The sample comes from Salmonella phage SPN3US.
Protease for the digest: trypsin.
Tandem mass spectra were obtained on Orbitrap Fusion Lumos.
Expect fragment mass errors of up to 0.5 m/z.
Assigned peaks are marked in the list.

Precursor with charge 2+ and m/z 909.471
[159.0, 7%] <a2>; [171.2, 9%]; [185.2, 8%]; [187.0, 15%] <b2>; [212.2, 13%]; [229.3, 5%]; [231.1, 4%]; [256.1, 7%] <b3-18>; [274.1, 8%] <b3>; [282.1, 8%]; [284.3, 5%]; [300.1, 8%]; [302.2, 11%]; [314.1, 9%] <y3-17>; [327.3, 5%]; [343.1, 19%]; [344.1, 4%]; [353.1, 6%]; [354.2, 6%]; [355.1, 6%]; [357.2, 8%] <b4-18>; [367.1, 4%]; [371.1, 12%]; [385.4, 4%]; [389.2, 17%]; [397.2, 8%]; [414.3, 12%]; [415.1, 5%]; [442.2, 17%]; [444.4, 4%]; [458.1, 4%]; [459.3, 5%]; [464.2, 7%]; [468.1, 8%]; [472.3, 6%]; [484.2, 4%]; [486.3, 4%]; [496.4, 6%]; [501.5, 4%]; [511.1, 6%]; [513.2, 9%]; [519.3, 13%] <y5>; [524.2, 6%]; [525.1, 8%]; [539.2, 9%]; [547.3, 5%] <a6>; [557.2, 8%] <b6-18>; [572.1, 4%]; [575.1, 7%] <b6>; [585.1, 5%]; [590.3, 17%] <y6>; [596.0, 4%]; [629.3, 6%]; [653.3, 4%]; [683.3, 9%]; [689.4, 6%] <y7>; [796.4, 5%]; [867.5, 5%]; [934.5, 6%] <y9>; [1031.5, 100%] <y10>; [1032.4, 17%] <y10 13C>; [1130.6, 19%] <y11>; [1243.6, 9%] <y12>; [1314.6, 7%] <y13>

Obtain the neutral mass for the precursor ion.
First m/z − 1.00728, then × 2: 1816.927 Da.

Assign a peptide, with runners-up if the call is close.
GESTEALVPNMVATSLAK [near certain]

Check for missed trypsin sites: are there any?
There are none.